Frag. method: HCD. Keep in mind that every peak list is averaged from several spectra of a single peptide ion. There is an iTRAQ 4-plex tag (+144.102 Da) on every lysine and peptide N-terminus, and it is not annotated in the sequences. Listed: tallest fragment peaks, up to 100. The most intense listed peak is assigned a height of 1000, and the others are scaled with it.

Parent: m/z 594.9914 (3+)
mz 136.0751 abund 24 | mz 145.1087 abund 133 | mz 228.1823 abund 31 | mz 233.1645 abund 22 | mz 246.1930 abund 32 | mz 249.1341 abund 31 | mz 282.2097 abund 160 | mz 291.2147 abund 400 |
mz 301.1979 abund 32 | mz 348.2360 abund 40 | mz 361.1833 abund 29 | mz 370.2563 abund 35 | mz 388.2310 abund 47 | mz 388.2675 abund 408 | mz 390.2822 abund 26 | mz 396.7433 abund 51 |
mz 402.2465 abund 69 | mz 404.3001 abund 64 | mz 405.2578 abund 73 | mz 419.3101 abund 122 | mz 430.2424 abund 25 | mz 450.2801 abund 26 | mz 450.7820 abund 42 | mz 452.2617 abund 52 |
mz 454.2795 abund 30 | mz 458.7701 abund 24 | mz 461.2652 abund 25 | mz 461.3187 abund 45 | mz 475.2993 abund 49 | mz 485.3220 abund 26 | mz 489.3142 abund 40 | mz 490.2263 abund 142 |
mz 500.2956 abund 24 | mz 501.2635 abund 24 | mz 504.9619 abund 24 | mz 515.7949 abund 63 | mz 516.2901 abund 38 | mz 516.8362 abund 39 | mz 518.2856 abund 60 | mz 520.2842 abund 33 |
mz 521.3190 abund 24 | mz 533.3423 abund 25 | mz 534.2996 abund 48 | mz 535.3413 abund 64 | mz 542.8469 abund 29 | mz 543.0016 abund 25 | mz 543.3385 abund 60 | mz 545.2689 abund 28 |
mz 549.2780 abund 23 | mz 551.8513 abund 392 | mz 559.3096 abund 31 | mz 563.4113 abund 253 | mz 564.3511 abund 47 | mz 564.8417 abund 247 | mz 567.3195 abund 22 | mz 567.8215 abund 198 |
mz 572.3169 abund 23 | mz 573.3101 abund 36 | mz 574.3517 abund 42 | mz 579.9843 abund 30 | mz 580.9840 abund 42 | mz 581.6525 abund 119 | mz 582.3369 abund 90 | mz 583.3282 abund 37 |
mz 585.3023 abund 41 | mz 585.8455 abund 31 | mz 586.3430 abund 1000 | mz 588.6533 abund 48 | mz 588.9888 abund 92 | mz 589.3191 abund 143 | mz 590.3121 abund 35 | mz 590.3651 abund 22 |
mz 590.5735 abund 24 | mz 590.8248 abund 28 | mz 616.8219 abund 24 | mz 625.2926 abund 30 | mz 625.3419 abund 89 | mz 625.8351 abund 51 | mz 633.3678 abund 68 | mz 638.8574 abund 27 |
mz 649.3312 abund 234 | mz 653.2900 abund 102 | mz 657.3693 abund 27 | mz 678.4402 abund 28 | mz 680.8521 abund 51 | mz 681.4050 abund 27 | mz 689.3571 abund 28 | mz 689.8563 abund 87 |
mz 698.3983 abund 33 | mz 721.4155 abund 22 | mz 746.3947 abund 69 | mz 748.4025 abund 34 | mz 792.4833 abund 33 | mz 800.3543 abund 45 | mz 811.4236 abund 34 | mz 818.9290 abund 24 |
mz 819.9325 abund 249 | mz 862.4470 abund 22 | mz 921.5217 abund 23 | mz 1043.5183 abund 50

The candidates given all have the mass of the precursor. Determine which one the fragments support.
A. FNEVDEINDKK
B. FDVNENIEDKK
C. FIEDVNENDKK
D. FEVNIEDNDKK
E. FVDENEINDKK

It's C: FIEDVNENDKK. b and y ions that find a matching peak: 8 for A, 6 for B, 18 for C, 8 for D and 7 for E.

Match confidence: high, 99%
Fragment annotation: {"291.2147": "y(1)", "563.4113": "y(2)", "282.2097": "y(2)^2", "678.4402": "y(3)", "792.4833": "y(4)", "396.7433": "y(4)^2", "921.5217": "y(5)", "461.2652": "y(5)^2", "518.2856": "y(6)^2", "567.8215": "y(7)^2", "625.3419": "y(8)^2", "689.8563": "y(9)^2", "746.3947": "y(10)^2", "405.2578": "b(2)", "534.2996": "b(3)", "649.3312": "b(4)", "748.4025": "b(5)", "862.4470": "b(6)", "388.2310": "y(4)-17^2", "452.2617": "y(5)-18^2", "559.3096": "y(7)-17^2", "616.8219": "y(8)-17^2", "680.8521": "y(9)-18^2", "516.2901": "b(3)-18", "588.9888": "p-18^3", "589.3191": "p-17^3", "145.1087": "whole tag", "625.8351": "y(8)^2 isotope"}